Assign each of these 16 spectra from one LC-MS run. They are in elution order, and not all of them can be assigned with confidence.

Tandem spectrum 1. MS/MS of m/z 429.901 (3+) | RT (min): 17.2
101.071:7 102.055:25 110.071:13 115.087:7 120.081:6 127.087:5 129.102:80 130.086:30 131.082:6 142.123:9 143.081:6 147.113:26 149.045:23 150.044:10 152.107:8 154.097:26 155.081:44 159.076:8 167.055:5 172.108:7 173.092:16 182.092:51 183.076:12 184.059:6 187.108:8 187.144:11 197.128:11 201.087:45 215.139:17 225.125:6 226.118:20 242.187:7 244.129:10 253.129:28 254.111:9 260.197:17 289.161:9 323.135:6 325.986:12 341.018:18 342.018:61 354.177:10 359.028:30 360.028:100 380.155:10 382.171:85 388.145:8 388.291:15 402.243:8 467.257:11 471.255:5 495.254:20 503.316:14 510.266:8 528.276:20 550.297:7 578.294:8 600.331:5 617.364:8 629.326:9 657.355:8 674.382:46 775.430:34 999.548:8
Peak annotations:
- y1, 147.113
- y2, 260.197
- y3, 388.291
- y4, 503.316
- y5, 617.364
- y6, 674.382
- y7, 775.430
- y1-H2O, 129.102
- y1-NH3, 130.086
- y2-H2O, 242.187
- y5-NH3, 600.331
- y6-NH3, 657.355
- y9-H2O, 999.548
- b2-H2O, 182.092
- b2-NH3, 183.076
- b3-H2O, 253.129
- b3-NH3, 254.111
- b4-H2O, 382.171
- b5-H2O, 495.254
- a1, 101.071
- a2, 172.108
- TGND internal, 388.145
- NDKL internal, 471.255
- imm. E, 102.055
Call: QAAELTGNDKLK (very strong)
Intensity explained: 46% | Cleavages seen: 7 of 11 | Taxon: Priestia megaterium

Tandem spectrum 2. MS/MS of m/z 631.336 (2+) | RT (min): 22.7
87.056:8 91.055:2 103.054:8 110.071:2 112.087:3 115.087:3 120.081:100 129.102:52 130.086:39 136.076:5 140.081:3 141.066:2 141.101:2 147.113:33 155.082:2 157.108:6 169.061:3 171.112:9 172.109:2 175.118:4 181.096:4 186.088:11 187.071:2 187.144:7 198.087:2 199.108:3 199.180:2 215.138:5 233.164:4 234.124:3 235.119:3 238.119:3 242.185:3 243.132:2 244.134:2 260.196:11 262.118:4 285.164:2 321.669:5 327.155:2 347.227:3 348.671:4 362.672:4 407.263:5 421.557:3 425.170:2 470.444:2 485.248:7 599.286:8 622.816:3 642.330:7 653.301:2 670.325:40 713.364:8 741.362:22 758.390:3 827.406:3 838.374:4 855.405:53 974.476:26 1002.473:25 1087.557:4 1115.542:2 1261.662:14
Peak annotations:
- y1, 147.113
- y2, 260.196
- y3, 407.263
- b2, 285.164
- b4, 485.248
- b5, 599.286
- b6, 670.325
- b7, 741.362
- b8, 855.405
- b9, 1002.473
- y1-H2O, 129.102
- y1-NH3, 130.086
- y2-H2O, 242.185
- y10-H2O, 1087.557
- b6-NH3, 653.301
- b6-NH3++, 327.155
- b7-NH3++, 362.672
- b8-NH3, 838.374
- a6, 642.330
- a7, 713.364
- a8, 827.406
- a9, 974.476
- precursor-NH3++, 622.816
- precursor, 1261.662
- NA internal, 186.088
- NF-CO internal, 234.124
- NF internal, 262.118
- imm. N, 87.056
- imm. R-NH3, 112.087
- imm. F, 120.081
Call: RQAENAANFLK (very strong)
Intensity explained: 81% | Cleavages seen: 8 of 10 | Taxon: Priestia megaterium

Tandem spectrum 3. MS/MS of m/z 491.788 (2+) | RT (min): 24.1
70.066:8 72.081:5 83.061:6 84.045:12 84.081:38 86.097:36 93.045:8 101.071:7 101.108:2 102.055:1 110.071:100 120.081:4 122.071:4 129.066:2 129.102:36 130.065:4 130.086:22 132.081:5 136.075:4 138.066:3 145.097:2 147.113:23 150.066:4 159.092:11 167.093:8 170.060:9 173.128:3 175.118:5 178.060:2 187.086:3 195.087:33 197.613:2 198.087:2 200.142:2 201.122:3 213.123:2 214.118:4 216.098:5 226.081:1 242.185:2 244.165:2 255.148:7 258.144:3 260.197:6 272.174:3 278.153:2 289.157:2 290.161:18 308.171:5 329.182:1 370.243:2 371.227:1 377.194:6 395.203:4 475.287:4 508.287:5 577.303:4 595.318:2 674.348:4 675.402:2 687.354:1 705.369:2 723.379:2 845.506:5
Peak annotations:
- y1, 147.113
- y2, 260.197
- y4, 475.287
- y6, 675.402
- y8, 845.506
- b2, 195.087
- b3, 308.171
- b4, 395.203
- b5, 508.287
- b6, 595.318
- b7, 723.379
- y1-H2O, 129.102
- y1-NH3, 130.086
- y2-H2O, 242.185
- y3-H2O, 370.243
- y3-NH3, 371.227
- b3-H2O, 290.161
- b4-H2O, 377.194
- b6-H2O, 577.303
- b6-H2O++, 289.157
- b7-H2O, 705.369
- a2, 167.093
- IS-CO internal, 173.128
- SQ-H2O internal, 198.087
- IS internal, 201.122
- SQ internal, 216.098
- GIS internal, 258.144
- ISQ internal, 329.182
- imm. Q-NH3, 84.045
- imm. K-NH3, 84.081
- imm. L/I, 86.097
- imm. Q, 101.071
- imm. K, 101.108
- imm. H, 110.071
Call: HGISISQLK (very strong)
Intensity explained: 77% | Cleavages seen: 8 of 8 | Taxon: Priestia megaterium

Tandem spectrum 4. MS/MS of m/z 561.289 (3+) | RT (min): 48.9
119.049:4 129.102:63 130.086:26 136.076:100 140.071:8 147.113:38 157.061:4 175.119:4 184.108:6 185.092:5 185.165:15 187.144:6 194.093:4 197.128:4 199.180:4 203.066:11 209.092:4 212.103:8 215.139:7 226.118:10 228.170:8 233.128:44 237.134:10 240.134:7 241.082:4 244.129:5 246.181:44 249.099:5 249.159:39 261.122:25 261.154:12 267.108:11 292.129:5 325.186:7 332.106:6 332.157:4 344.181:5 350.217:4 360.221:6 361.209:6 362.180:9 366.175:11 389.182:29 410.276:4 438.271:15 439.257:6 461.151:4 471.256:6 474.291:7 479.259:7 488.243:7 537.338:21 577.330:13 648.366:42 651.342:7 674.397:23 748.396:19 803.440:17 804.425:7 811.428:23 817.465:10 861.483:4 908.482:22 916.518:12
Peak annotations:
- y1, 147.113
- y2, 246.181
- y3, 361.209
- y4, 474.291
- y7, 817.465
- y1-H2O, 129.102
- y1-NH3, 130.086
- y2-H2O, 228.170
- y3-NH3, 344.181
- a2, 249.159
- SDE internal, 332.106
- SDEE internal, 461.151
- imm. Y, 136.076
Call: IYSDEEKTLEIDVK (strong)
Intensity explained: 39% | Cleavages seen: 5 of 13 | Taxon: Priestia megaterium
Probably mixed in: VLPYASITTR, 2+, precursor 560.82. Ions: y1 175.119, y5 577.330, y6 648.366, y7 811.428, y8 908.482

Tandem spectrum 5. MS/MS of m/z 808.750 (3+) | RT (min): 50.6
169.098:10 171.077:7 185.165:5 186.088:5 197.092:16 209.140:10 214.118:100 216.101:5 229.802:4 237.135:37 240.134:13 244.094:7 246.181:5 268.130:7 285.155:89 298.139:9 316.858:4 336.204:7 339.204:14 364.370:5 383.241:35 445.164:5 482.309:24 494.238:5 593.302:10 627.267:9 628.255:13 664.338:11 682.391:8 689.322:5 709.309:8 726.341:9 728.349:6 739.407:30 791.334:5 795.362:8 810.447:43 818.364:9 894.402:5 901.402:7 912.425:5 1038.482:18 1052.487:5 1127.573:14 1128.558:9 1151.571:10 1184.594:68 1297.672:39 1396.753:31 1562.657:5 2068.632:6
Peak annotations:
- y2, 246.181
- y3, 383.241
- y4, 482.309
- y6, 682.391
- y7, 739.407
- y8, 810.447
- y12, 1184.594
- y14, 1396.753
- b2, 214.118
- b3, 285.155
- b11, 1127.573
- b13, 1297.672
- b2-NH3, 197.092
- b3-NH3, 268.130
- NA internal, 186.088
- VH-CO internal, 209.140
- VH internal, 237.135
- QD internal, 244.094
- VHV internal, 336.204
Call: VNAVSNQDTVVIGSTEAGAEVHVK (very strong)
Intensity explained: 70% | Cleavages seen: 12 of 23 | Taxon: Priestia megaterium

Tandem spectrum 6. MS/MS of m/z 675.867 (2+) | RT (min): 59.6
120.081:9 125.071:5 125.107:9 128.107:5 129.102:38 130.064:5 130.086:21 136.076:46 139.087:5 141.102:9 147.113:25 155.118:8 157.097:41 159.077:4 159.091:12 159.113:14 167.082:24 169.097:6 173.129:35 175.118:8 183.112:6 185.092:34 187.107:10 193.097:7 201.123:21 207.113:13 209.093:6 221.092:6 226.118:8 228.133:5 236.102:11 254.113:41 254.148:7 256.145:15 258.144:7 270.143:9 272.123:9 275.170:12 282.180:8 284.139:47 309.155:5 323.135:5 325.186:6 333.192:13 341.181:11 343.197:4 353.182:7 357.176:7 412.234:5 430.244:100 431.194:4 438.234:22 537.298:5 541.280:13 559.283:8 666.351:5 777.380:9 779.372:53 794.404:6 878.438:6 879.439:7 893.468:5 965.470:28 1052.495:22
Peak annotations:
- y1, 147.113
- y3, 275.170
- y4, 438.234
- y5, 537.298
- y6, 666.351
- y7, 794.404
- y8, 893.468
- b2, 187.107
- y1-H2O, 129.102
- y1-NH3, 130.086
- y2-NH3, 201.123
- y3-NH3, 258.144
- y7-NH3, 777.380
- b2-H2O, 169.097
- b3-H2O, 282.180
- a2, 159.113
- VQE internal, 357.176
- imm. Y, 136.076
Call: VSLSAVQEVYGAK (weak) or VSISAVQEVYGAK (weak)
The sequence fits with Ile and with Leu.
Probably mixed in: LSPSSVGYEPWK, 2+, precursor 675.34. Ions: y2 333.192, y3 430.244, y4 559.283, y6 779.372, y7 878.438, y8 965.470, y9 1052.495

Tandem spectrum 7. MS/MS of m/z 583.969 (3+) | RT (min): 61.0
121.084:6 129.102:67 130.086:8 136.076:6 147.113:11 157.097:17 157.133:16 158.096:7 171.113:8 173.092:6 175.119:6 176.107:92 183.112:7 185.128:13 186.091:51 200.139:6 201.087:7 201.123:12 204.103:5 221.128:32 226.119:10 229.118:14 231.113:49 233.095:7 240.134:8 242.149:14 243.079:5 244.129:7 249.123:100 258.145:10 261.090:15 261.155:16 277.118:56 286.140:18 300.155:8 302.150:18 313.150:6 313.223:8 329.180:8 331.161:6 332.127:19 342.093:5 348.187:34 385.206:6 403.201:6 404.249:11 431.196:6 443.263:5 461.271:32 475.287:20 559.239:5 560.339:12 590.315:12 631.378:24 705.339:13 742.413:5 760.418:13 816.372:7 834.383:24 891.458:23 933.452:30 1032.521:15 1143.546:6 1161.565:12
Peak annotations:
- y1, 147.113
- y3, 404.249
- y4, 475.287
- y5, 590.315
- y6, 705.339
- y7, 834.383
- y8, 933.452
- y9, 1032.521
- y10, 1161.565
- b2, 249.123
- y1-H2O, 129.102
- y1-NH3, 130.086
- y2-H2O, 258.145
- y7-H2O, 816.372
- y10-H2O, 1143.546
- b2-H2O, 231.113
- b3-H2O, 302.150
- a2, 221.128
- ALG internal, 242.149
- GVE internal, 286.140
- AKE internal, 329.180
- GVEV internal, 385.206
Call: FTALGVEVVEDDAKEK (very strong)
Intensity explained: 44% | Cleavages seen: 10 of 15 | Taxon: Priestia megaterium
Probably mixed in: FEMEAVLSNK, 2+, precursor 584.29. Ions: y2 261.155, b2 277.118, y3 348.187, y4 461.271, y5 560.339, y6 631.378, y7 760.418, y8 891.458

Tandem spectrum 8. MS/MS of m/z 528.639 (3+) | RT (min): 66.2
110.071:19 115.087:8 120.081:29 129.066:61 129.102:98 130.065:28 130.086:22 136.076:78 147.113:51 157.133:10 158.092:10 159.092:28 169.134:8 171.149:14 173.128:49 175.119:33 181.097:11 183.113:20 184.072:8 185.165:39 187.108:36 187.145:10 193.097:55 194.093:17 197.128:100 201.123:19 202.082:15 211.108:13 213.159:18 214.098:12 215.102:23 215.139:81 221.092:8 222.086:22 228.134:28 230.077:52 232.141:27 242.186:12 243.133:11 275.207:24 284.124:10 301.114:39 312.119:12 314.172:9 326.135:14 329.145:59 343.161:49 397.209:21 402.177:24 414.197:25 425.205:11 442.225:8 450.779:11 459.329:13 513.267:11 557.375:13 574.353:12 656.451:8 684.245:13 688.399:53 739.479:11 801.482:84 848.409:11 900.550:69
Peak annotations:
- y1, 147.113
- y2, 275.207
- y4, 459.329
- y5, 574.353
- y6, 688.399
- y7, 801.482
- y8, 900.550
- y8++, 450.779
- b2, 243.133
- y1-H2O, 129.102
- y1-NH3, 130.086
- a2, 215.139
- NDA internal, 301.114
- DVV internal, 314.172
- NDV internal, 329.145
- LND internal, 343.161
- INDA internal, 414.197
Call: EILNDVVINDALKK (very strong)
Intensity explained: 39% | Cleavages seen: 8 of 13 | Taxon: Priestia megaterium

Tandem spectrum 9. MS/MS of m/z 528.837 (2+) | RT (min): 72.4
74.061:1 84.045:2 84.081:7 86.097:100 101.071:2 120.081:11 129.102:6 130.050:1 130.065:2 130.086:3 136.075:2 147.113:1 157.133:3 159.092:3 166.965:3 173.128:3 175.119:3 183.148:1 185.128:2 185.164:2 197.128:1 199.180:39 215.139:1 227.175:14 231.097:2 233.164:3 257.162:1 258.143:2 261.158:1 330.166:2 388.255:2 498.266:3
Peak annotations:
- y1, 147.113
- y3, 388.255
- b2, 227.175
- y1-H2O, 129.102
- y1-NH3, 130.086
- y2-H2O, 257.162
- y2-NH3, 258.143
- a2, 199.180
- LT-H2O internal, 197.128
- LT internal, 215.139
- TE internal, 231.097
- TEV internal, 330.166
- imm. T, 74.061
- imm. E-H2O, 84.045
- imm. K-NH3, 84.081
- imm. L/I, 86.097
- imm. Q, 101.071
Call: ILLTEVLQK (strong)
Intensity explained: 81% | Cleavages seen: 3 of 8 | Taxon: Priestia megaterium

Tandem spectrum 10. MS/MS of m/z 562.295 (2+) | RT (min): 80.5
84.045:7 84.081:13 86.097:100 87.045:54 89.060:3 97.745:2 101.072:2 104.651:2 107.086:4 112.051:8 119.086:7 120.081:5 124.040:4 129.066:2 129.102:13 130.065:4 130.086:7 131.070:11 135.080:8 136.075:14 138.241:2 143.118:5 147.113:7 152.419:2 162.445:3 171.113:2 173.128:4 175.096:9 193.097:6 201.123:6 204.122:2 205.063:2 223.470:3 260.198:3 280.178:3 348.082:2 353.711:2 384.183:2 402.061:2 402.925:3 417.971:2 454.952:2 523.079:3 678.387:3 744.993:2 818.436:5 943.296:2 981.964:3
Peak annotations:
- y1, 147.113
- y2, 260.198
- y6, 678.387
- b2, 129.066
- y1-H2O, 129.102
- y1-NH3, 130.086
- y8-CH4SO, 818.436
- a2, 101.072
- imm. K-NH3, 84.081
- imm. L/I, 86.097
- imm. F, 120.081
Call: AGIGM[Oxidation]VDGFLK (strong)
Intensity explained: 44% | Cleavages seen: 4 of 10 | Taxon: Priestia megaterium

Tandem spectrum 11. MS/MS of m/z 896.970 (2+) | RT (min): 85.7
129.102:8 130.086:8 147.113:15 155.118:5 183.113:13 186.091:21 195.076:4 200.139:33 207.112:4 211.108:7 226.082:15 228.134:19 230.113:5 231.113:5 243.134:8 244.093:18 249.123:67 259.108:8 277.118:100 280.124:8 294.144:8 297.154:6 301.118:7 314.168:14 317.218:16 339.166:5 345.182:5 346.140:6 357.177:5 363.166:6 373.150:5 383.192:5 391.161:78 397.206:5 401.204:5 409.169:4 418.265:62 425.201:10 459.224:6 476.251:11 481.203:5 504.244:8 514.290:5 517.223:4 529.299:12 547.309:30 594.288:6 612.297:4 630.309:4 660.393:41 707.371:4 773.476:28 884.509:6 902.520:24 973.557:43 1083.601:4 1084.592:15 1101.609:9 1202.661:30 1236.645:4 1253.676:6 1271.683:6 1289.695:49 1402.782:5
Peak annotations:
- y1, 147.113
- y3, 317.218
- y4, 418.265
- y5, 547.309
- y6, 660.393
- y7, 773.476
- y8, 902.520
- y9, 973.557
- y10, 1101.609
- y11, 1202.661
- y12, 1289.695
- y13, 1402.782
- b2, 277.118
- b3, 391.161
- b4, 504.244
- y1-H2O, 129.102
- y1-NH3, 130.086
- y5-H2O, 529.299
- y8-H2O, 884.509
- y10-H2O, 1083.601
- y10-NH3, 1084.592
- y12-H2O, 1271.683
- b2-H2O, 259.108
- b3-H2O, 373.150
- a2, 249.123
- a3, 363.166
- a4, 476.251
- NL-CO internal, 200.139
- EN-H2O internal, 226.082
- NL internal, 228.134
- TQ internal, 230.113
- EI internal, 243.134
- EN internal, 244.093
- ENL-H2O internal, 339.166
- ENL internal, 357.177
- LETG internal, 401.204
Call: FENLSTQAEILETGIK (very strong)
Intensity explained: 81% | Cleavages seen: 13 of 15 | Taxon: Priestia megaterium

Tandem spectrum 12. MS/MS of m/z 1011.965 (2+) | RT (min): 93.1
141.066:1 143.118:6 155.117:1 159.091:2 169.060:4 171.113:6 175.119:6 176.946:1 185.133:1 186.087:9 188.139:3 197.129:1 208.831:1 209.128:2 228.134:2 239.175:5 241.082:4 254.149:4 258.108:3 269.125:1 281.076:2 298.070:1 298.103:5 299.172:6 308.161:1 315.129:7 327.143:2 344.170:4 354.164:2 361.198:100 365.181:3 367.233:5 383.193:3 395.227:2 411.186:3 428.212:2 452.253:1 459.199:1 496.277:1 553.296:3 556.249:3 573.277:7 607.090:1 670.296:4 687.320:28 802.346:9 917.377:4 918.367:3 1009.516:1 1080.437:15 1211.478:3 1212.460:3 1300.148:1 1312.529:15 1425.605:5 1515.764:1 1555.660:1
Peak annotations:
- y1, 175.119
- y2, 361.198
- y4, 573.277
- y5, 687.320
- y6, 802.346
- y7, 917.377
- y8, 1080.437
- y9, 1211.478
- y10, 1312.529
- y11, 1425.605
- b2, 171.113
- y2-NH3, 344.170
- y3-NH3, 459.199
- y4-NH3, 556.249
- y5-NH3, 670.296
- b5-NH3, 452.253
- a2, 143.118
- GQ internal, 186.087
- QE internal, 258.108
- IGQ internal, 299.172
- GQE internal, 315.129
- IGQE internal, 428.212
- imm. W, 159.091
Call: GIIGQEITMYDDNPDWR (very strong)
Intensity explained: 77% | Cleavages seen: 11 of 16 | Taxon: Priestia megaterium

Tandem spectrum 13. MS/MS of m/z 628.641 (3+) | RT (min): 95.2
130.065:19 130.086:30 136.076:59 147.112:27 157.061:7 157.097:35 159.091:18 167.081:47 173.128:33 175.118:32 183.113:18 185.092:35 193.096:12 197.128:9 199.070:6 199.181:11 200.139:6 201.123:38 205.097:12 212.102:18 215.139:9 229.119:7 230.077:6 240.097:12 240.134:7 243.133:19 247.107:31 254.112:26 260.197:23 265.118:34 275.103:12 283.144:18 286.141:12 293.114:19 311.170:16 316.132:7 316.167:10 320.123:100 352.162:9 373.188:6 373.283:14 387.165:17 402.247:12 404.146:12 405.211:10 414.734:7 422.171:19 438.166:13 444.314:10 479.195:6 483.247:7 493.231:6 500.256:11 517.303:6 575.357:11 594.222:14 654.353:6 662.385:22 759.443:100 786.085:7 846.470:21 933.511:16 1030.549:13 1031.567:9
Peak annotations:
- y1, 147.112
- y2, 260.197
- y3, 373.283
- y4, 444.314
- y5, 575.357
- y6, 662.385
- y7, 759.443
- y8, 846.470
- y9, 933.511
- y10, 1030.549
- b2, 293.114
- y1-NH3, 130.086
- y8-H2O++, 414.734
- b2-H2O, 275.103
- b3-H2O, 422.171
- b4-H2O, 479.195
- b5-H2O, 594.222
- a2, 265.118
- GDI internal, 286.141
- PSM internal, 316.132
- MAL internal, 316.167
- FGD internal, 320.123
- PSMAL internal, 500.256
- imm. Y, 136.076
Call: EYFGDIEPSSPSMALLK (very strong)
Intensity explained: 49% | Cleavages seen: 11 of 16 | Taxon: Priestia megaterium

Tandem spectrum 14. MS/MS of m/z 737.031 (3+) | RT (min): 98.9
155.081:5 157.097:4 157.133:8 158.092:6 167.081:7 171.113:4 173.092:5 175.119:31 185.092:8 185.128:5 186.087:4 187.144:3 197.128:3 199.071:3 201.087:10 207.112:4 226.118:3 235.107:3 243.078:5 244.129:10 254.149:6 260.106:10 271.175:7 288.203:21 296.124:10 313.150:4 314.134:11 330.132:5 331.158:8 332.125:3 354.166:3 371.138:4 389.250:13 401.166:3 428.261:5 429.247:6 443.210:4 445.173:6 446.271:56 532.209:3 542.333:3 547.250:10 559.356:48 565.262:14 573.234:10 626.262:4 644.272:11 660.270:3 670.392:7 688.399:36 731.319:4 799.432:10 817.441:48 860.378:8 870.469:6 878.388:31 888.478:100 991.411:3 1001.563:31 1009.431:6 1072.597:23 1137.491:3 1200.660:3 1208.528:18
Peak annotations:
- y1, 175.119
- y2, 288.203
- y3, 389.250
- y4, 446.271
- y5, 559.356
- y6, 688.399
- y7, 817.441
- y8, 888.478
- y9, 1001.563
- y10, 1072.597
- y11, 1200.660
- b2, 244.129
- b3, 331.158
- b5, 565.262
- b8, 878.388
- b9, 1009.431
- b10, 1137.491
- b11, 1208.528
- y1-NH3, 158.092
- y2-NH3, 271.175
- y4-H2O, 428.261
- y4-NH3, 429.247
- y5-NH3, 542.333
- y6-H2O, 670.392
- y7-H2O, 799.432
- y8-H2O, 870.469
- b2-H2O, 226.118
- b3-H2O, 313.150
- b3-NH3, 314.134
- b5-H2O, 547.250
- b8-H2O, 860.378
- b9-H2O, 991.411
- SP-CO internal, 157.097
- AI-CO internal, 157.133
- SP-H2O internal, 167.081
- LG internal, 171.113
- AE-CO internal, 173.092
- SP internal, 185.092
- AI internal, 185.128
- AE internal, 201.087
- SF-CO internal, 207.112
- SF internal, 235.107
- MQ internal, 260.106
- AEE internal, 330.132
- SPSE internal, 401.166
- IAEE internal, 443.210
- PSEM internal, 445.173
- PSEMQ internal, 573.234
- PSEMQA internal, 644.272
Call: KDSFSPSEMQAIAEELGTLR (very strong)
Intensity explained: 92% | Cleavages seen: 15 of 19 | Taxon: Priestia megaterium

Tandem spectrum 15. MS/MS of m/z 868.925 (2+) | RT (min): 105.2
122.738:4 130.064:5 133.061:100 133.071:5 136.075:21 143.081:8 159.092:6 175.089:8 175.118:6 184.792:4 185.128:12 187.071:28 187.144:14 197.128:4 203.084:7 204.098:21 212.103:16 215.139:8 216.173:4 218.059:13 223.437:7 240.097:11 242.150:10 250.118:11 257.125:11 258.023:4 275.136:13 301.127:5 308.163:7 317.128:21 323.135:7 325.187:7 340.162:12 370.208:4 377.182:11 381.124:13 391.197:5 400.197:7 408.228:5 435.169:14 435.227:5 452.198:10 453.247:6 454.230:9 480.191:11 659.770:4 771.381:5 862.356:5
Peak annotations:
- y1, 133.061
- y2, 204.098
- y3, 275.136
- b2, 203.084
- b3, 317.128
- b4, 480.191
- y2-NH3, 187.071
- y3-H2O, 257.125
- y4-H2O, 370.208
- b7-NH3, 862.356
- a2, 175.089
- a4, 452.198
- AA internal, 143.081
- IA internal, 185.128
- TI-CO internal, 187.144
- TI-H2O internal, 197.128
- TI internal, 215.139
- CN internal, 218.059
- IQ internal, 242.150
- NW internal, 301.127
- NYV internal, 377.182
- CNY internal, 381.124
- VNW internal, 400.197
- imm. Y, 136.075
- imm. W, 159.092
Call: VCNYVNWIQQTIAAN (strong)
Intensity explained: 70% | Cleavages seen: 6 of 14 | Taxon: Sus scrofa

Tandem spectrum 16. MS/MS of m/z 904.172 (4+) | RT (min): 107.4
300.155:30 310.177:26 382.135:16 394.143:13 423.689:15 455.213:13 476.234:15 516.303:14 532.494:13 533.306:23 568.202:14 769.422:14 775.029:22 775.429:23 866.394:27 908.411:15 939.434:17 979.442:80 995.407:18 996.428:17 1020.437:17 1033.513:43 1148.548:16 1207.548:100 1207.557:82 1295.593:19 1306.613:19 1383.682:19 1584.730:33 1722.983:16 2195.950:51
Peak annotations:
- y4, 533.306
- y6, 775.429
- y8, 1033.513
- y9, 1148.548
- y10, 1295.593
- y15++, 939.434
- b8, 908.411
- b9, 979.442
- b11, 1207.557
- b12, 1306.613
- y16-NH3++, 996.428
- b3-H2O, 310.177
- ALD internal, 300.155
- DEH internal, 382.135
- DMF internal, 394.143
Call: VLDEHADQALDVLADMFFNSSFDEEELTREK (strong)
Intensity explained: 52% | Cleavages seen: 10 of 30 | Taxon: Priestia megaterium

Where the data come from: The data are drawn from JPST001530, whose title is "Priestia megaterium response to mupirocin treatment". Sampled organism(s): Priestia megaterium NBRC 15308 = ATCC 14581. The study examines the expression of two isoleucyl-tRNA synthetase genes (ileS1, constitutive; ileS2, stress-induced and conferring mupirocin resistance) in Priestia megaterium. Cells were grown under control conditions and with mupirocin, and their proteomes were analysed. The sample: strain: NBRC 15308 (ATCC 14581). Digestion was done with trypsin. The mass spectrometer used for acquisition was Q Exactive.